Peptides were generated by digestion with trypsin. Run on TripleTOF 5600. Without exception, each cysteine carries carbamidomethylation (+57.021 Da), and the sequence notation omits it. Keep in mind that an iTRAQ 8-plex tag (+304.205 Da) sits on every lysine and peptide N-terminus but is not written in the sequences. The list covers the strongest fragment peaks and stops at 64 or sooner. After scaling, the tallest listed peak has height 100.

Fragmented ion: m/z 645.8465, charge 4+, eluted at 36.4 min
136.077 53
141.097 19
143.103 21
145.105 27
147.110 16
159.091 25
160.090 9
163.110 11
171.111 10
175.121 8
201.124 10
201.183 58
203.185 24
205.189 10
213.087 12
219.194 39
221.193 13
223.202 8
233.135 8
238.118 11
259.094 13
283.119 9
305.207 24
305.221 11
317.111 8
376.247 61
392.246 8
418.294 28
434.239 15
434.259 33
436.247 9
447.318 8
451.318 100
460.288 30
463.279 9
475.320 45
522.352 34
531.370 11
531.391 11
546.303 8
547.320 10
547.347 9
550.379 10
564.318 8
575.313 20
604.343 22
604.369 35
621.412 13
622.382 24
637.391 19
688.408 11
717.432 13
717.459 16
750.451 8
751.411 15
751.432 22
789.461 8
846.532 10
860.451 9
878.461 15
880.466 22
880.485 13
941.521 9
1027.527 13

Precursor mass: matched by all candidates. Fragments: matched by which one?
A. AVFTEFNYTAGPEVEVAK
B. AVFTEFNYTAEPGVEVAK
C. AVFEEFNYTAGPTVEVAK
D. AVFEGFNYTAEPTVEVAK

The answer is C, AVFEEFNYTAGPTVEVAK.

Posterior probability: 0.99
Annotation:
m/z 451.318: y1
m/z 522.352: y2
m/z 621.412: y3
m/z 750.451: y4
m/z 376.247: b1
m/z 475.320: b2
m/z 622.382: b3
m/z 751.432: b4
m/z 880.466: b5
m/z 1027.527: b6
m/z 604.369: b3-H2O
m/z 447.318: a2
m/z 136.077: immonium Y